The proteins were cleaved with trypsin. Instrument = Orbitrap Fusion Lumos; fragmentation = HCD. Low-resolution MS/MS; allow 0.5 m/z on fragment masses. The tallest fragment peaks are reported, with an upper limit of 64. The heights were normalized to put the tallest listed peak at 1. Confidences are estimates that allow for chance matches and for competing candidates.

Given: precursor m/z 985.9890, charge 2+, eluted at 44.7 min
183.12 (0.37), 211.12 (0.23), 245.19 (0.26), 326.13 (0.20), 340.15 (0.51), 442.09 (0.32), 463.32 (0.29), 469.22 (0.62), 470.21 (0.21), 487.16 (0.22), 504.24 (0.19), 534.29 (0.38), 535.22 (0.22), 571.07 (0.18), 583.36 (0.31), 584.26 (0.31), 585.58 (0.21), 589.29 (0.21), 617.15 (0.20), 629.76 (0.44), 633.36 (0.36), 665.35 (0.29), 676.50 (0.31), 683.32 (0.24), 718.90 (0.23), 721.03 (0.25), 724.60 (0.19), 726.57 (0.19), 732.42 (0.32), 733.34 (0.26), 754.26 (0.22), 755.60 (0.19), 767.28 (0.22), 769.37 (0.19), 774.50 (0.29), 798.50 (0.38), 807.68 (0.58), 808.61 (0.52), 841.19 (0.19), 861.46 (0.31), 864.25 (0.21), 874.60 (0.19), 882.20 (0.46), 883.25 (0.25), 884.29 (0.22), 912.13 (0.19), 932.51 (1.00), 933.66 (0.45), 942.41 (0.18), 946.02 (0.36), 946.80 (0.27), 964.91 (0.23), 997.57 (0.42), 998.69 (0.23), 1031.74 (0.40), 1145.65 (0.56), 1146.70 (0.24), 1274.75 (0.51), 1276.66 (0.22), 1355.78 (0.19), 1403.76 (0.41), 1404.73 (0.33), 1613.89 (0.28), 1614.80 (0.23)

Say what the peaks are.
245.19: b2
340.15: b3-H2O
463.32: y4
534.29: y5
633.36: y6
732.42: y7
807.68: y15++
861.46: y8
864.25: y16++
932.51: y9
933.66: y9 iso1
1031.74: y10
1145.65: y11
1146.70: y11 iso1
1274.75: y12
1403.76: y13
1404.73: y13 iso1
1613.89: y15
1614.80: y15 iso1

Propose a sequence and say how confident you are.
EDLPLEENVAEVVANAMK
Probability correct: 99%